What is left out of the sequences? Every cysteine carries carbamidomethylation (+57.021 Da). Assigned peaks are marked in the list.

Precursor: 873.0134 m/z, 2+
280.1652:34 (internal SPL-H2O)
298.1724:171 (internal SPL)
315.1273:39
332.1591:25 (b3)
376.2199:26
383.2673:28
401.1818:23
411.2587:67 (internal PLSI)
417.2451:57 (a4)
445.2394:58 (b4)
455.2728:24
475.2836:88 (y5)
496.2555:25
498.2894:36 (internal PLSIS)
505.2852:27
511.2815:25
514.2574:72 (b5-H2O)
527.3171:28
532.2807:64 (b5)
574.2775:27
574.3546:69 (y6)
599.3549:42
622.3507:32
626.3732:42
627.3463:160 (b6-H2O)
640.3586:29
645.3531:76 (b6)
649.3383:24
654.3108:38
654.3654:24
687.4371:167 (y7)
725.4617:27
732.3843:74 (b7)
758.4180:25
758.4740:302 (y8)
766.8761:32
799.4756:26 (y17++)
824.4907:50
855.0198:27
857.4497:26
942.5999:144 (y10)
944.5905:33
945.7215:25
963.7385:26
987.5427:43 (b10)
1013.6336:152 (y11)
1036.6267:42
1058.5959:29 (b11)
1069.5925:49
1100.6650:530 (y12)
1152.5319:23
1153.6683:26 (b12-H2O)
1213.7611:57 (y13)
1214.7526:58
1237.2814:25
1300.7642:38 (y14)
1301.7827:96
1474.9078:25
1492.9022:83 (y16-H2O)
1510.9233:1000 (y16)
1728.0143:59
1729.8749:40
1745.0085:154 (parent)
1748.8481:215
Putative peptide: FSPLSISAALALVSLGAK (confidence 80%); FSPLSISAALAIVSLGAK (confidence 20%)

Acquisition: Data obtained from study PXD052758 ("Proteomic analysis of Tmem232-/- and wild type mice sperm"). Sample: Mus musculus. Recorded for this sample: material: sperm from caudal epididymis; time: 8 weeks old; multiplexed genotypes: Tmem232 knockout and wild type. Proteolysis was carried out with trypsin. For these measurements the instrument was timsTOF Pro. Processing: isotope clusters collapsed and converted to charge 1; other peaks left as measured.